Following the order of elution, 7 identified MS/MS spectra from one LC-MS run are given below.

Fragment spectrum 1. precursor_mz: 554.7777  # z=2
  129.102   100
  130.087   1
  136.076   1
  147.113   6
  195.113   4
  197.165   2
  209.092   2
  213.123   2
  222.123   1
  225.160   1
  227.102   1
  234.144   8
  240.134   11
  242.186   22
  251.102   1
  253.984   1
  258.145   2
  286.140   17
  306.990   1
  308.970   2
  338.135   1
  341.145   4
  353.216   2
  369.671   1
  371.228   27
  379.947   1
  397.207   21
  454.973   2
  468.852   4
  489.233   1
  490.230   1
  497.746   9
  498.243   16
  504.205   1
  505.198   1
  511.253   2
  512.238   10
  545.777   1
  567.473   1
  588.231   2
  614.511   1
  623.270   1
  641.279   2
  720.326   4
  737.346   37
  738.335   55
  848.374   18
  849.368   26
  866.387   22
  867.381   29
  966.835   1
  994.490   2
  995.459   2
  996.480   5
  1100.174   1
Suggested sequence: IKEPEN[+0.9840]YSK, 99%
Peaks accounted for: 129.102 (y1-H2O) | 738.335 (y6) | 867.381 (y7) | 371.228 (b3) | 849.368 (y7-H2O) | 242.186 (b2) | 397.207 (y3) | 498.243 (y8++) | 240.134 (int KE-H2O) | 512.238 (y4) | 234.144 (y2) | 147.113 (y1) | 720.326 (y6-H2O) | 995.459 (y8) | 258.145 (int KE) | 209.092 (int EP-H2O) | 641.279 (y5) | 353.216 (b3-H2O) | 545.777 (p-H2O++) | 369.671 (y6++) | 225.160 (b2-NH3) | 227.102 (int EP) | 136.076 (imm(Y)) | 251.102 (int YS) | 623.270 (y5-H2O) | 489.233 (y8-H2O++) | 130.087 (y1-NH3)

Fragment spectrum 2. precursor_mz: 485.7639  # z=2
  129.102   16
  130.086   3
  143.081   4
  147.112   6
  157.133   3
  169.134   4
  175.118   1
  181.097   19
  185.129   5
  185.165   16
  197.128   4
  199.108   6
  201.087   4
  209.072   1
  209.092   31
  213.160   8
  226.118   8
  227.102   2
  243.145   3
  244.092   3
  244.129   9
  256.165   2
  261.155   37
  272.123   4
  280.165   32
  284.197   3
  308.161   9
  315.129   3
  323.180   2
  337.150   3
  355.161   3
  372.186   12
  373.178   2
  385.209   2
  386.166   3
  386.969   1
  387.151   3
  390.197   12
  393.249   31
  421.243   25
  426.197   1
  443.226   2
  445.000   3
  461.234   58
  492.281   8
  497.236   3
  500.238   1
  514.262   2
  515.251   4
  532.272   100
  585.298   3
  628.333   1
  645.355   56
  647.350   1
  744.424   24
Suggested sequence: EPVLAAENK, 99%
Peaks accounted for: 532.272 (y5) | 461.234 (y4) | 645.355 (y6) | 261.155 (y2) | 209.092 (b2-H2O) | 421.243 (y8++) | 744.424 (y7) | 185.165 (int VL-CO) | 129.102 (y1-H2O) | 372.186 (y3-H2O) | 390.197 (y3) | 244.129 (y2-NH3) | 308.161 (b3-H2O) | 213.160 (int VL) | 492.281 (b5-H2O) | 199.108 (a2) | 147.112 (y1) | 185.129 (int LA) | 201.087 (int AE) | 143.081 (int AA) | 169.134 (int PV-CO) | 272.123 (int AAE) | 197.128 (int PV) | 315.129 (int AEN) | 386.166 (int AAEN) | 130.086 (y1-NH3) | 243.145 (y2-H2O) | 244.092 (int EN) | 284.197 (int VLA) | 157.133 (int LA-CO) | 227.102 (b2) | 385.209 (int LAAE) | 256.165 (int LAA) | 514.262 (y5-H2O) | 443.226 (y4-H2O) | 323.180 (y6++) | 628.333 (y6-NH3)

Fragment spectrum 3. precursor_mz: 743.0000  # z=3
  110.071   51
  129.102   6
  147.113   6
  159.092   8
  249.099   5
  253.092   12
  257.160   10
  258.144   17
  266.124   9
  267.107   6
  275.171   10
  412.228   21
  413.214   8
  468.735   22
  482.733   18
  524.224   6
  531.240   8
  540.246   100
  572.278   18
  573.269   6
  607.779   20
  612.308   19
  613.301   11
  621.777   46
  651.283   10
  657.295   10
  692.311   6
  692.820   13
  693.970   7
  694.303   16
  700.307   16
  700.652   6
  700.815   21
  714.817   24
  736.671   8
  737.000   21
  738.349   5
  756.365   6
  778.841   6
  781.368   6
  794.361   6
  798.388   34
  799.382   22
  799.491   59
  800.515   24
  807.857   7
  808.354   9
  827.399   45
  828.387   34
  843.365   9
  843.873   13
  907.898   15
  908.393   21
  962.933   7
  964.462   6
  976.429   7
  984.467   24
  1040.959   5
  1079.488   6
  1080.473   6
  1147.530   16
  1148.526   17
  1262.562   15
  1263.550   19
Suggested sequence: ATNREPSAHDYWWAEHQK via the M+1 peak, 90%
Peaks accounted for: 540.246 (b10++) | 110.071 (imm(H)) | 621.777 (b11++) | 827.399 (b8) | 798.388 (y6) | 714.817 (b12++) | 984.467 (y7) | 412.228 (y3) | 700.815 (y10++ 13C) | 737.000 (p-NH3+++) | 908.393 (b15++ 13C) | 612.308 (y5) | 482.733 (b9++) | 572.278 (b5) | 258.144 (y2-NH3) | 1148.526 (y8 13C) | 1147.530 (y8) | 700.307 (y10++) | 907.898 (b15++) | 1262.562 (y9) | 253.092 (int HD) | 257.160 (y2-H2O) | 275.171 (y2) | 808.354 (b13++ 13C) | 266.124 (int HQ) | 531.240 (b10-H2O++) | 736.671 (p-H2O+++) | 159.092 (imm(W)) | 976.429 (b16++) | 807.857 (b13++) | 1079.488 (b10) | 267.107 (int EH) | 756.365 (b7) | 964.462 (b9) | 524.224 (int WAEH) | 781.368 (y6-NH3) | 147.113 (y1) | 129.102 (y1-H2O) | 249.099 (int EH-H2O) | 738.349 (b7-H2O)

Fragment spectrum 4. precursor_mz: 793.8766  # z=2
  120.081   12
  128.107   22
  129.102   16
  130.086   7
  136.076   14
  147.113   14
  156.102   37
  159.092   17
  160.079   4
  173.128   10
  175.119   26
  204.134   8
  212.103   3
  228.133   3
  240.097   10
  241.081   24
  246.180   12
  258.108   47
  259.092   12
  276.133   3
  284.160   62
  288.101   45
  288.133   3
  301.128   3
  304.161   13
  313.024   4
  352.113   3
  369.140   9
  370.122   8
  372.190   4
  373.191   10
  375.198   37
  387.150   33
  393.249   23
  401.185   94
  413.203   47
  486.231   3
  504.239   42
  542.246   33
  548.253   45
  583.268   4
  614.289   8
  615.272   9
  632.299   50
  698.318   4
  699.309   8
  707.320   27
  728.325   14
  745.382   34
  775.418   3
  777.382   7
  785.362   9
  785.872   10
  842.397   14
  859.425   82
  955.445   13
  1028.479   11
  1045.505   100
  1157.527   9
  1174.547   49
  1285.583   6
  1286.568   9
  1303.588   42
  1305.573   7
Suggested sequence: [+42.0106]-LQEEWNLQEAER, 99%
Peaks accounted for: 1045.505 (y8) | 859.425 (y7) | 284.160 (b2) | 632.299 (y5) | 1174.547 (y9) | 258.108 (int QE) | 413.203 (b3) | 1303.588 (y10) | 504.239 (y4) | 375.198 (y3) | 156.102 (b1) | 745.382 (y6) | 387.150 (int QEE) | 542.246 (b4) | 707.320 (y11-H2O++) | 175.119 (y1) | 241.081 (int EE-H2O) | 128.107 (a1) | 159.092 (imm(W)) | 842.397 (y7-NH3) | 728.325 (b5) | 304.161 (y2) | 955.445 (b7) | 259.092 (int EE) | 1028.479 (y8-NH3) | 373.191 (y6++) | 240.097 (int QE-H2O) | 1157.527 (y9-NH3) | 369.140 (int QEE-H2O) | 615.272 (y5-NH3) | 785.362 (p-NH3++) | 1286.568 (y10-NH3) | 614.289 (y5-H2O) | 1285.583 (y10-H2O) | 228.133 (int NL) | 301.128 (int WN) | 486.231 (y4-H2O)

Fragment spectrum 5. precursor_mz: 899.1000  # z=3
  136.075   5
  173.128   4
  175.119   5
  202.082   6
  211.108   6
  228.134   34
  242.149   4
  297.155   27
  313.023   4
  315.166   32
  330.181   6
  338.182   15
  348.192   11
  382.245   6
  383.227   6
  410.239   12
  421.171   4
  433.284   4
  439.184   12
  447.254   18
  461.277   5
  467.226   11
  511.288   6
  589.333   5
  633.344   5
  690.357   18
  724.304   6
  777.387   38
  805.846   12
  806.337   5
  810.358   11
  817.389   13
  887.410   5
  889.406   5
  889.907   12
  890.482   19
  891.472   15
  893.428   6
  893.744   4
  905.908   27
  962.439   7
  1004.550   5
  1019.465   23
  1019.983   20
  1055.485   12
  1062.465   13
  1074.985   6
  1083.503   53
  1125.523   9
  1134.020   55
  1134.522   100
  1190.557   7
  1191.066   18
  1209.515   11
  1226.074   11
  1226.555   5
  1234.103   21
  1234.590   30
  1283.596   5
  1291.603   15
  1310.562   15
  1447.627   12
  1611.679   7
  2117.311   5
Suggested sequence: INSLTGANITVYHTFHDEVDEYR via the M+1 peak, 90%
Peaks accounted for: 1134.522 (y19++ 13C) | 1134.020 (y19++) | 1083.503 (y18++) | 228.134 (b2) | 315.166 (b3) | 905.908 (y14++) | 297.155 (b3-H2O) | 1019.465 (y16++) | 1234.103 (y21++) | 1191.066 (y20++ 13C) | 1310.562 (y10) | 338.182 (y2) | 1062.465 (y8) | 805.846 (y12++) | 1447.627 (y11) | 410.239 (b4-H2O) | 467.226 (y3) | 810.358 (y6) | 1209.515 (y9) | 1125.523 (y19-NH3++) | 1190.557 (y20++) | 962.439 (y15++) | 1074.985 (y18-NH3++) | 511.288 (b5-H2O) | 202.082 (int NS) | 211.108 (b2-NH3) | 724.304 (y11++) | 136.075 (imm(Y)) | 175.119 (y1)

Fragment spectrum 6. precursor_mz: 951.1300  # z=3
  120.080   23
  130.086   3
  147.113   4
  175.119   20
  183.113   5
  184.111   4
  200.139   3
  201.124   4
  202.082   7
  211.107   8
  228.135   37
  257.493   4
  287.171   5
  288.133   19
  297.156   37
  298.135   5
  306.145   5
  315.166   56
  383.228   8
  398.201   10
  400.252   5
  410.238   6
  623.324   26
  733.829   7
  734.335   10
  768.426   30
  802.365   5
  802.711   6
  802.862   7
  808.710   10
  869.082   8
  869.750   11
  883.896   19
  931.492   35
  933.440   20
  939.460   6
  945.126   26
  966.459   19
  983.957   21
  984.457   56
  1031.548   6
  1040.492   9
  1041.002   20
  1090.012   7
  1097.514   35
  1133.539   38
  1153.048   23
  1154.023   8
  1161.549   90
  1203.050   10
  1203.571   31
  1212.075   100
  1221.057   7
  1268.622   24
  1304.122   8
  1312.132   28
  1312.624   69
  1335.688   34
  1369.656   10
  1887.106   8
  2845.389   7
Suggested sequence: INSLTGANITVYHTFHDEVDEYRR via the M+1 peak, 90%
Peaks accounted for: 1212.075 (y20++) | 1161.549 (y19++) | 1312.624 (y22++ 13C) | 984.457 (y15++ 13C) | 315.166 (b3) | 228.135 (b2) | 297.156 (b3-H2O) | 1097.514 (y17++) | 1203.571 (y20-NH3++) | 1312.132 (y22++) | 623.324 (y4) | 945.126 (p-NH3+++) | 1268.622 (y21++) | 120.080 (imm(F)) | 1153.048 (y19-NH3++) | 983.957 (y15++) | 933.440 (y14++) | 1041.002 (y16++ 13C) | 175.119 (y1) | 966.459 (y7) | 883.896 (y13++) | 1203.050 (y20-H2O++) | 734.335 (y11++ 13C) | 1040.492 (y16++) | 211.107 (b2-NH3) | 202.082 (int NS) | 802.862 (y12++ 13C) | 733.829 (y11++) | 410.238 (b4-H2O) | 802.365 (y12++) | 183.113 (int SL-H2O) | 287.171 (a3) | 298.135 (b3-NH3) | 201.124 (int SL) | 200.139 (a2)

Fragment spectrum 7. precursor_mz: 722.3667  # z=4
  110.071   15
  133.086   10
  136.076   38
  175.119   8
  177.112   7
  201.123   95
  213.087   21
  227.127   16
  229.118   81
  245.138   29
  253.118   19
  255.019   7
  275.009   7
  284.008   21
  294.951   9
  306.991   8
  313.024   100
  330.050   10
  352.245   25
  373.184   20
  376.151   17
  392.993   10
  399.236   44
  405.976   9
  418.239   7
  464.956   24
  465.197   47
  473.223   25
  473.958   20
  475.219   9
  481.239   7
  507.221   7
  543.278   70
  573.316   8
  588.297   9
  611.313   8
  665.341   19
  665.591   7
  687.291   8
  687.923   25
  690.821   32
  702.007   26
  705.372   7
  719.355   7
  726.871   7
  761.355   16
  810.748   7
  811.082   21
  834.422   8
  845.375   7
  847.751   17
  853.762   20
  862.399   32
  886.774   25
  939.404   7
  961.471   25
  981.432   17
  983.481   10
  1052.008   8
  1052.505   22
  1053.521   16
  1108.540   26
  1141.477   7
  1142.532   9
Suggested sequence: DLVETLLHEMIHAYLFVTNNDKDR, 99%
Peaks accounted for: 201.123 (a2) | 229.118 (b2) | 136.076 (imm(Y)) | 862.399 (y7) | 1108.540 (y9) | 886.774 (y22+++) | 961.471 (y8) | 853.762 (y21+++) | 665.341 (y22++++) | 761.355 (y6) | 110.071 (imm(H)) | 983.481 (y16++) | 1052.008 (y17++) | 175.119 (y1) | 611.313 (y10++) | 665.591 (y22++++ 13C) | 418.239 (y3) | 719.355 (y12-H2O++) | 481.239 (y8++) | 810.748 (y20+++) | 845.375 (y7-NH3)

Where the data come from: The sample was prepared from Homo sapiens. Digestion of the proteins employed trypsin. These are HCD spectra.